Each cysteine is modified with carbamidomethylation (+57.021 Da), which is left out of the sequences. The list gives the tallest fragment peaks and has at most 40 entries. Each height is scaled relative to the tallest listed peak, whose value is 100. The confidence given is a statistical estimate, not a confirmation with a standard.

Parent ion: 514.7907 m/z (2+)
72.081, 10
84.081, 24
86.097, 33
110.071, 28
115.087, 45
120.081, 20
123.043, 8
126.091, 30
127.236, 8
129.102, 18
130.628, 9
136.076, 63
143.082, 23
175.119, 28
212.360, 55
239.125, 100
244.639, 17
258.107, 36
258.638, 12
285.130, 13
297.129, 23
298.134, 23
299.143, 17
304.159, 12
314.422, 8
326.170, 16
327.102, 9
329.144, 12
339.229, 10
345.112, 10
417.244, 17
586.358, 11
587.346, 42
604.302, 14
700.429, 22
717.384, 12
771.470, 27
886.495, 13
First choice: AADAIK(ac)LER (confidence 99%)
Modifications: acetylation on K6
Monoisotopic mass: 1027.5662 Da
Precursor mass error: +0.6 ppm
Explained intensity: 39%
Protein match: Transaldolase (Taldo1, Q93092)
Organism: Mus musculus
Cleavage: one end was not made by the enzyme
Ion assignments:
175.12	y1
304.16	y2
417.24	y3
587.35	y4
700.43	y5
771.47	y6
886.50	y7
143.08	b2
258.11	b3
329.14	b4
115.09	a2
86.10	Imm-L/I
126.09	Imm-K(ac)-NH3

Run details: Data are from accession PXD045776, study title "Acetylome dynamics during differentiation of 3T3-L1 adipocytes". Sample source (organism): Mus musculus. The study follows how protein lysine acetylation changes during differentiation of mouse 3T3-L1 preadipocytes into mature adipocytes. Cells were sampled at the start of differentiation (day 0), an intermediate stage (day 5) and a terminal stage (day 10) in triplicate, and acetylated peptides were enriched and quantified label-free. Sample conditions: strain: 3T3-L1; material: differentiating adipocyte cells; extract: acetyl-lysine peptide immunoaffinity enrichment. The digesting enzyme was trypsin. Recorded on Q Exactive HF.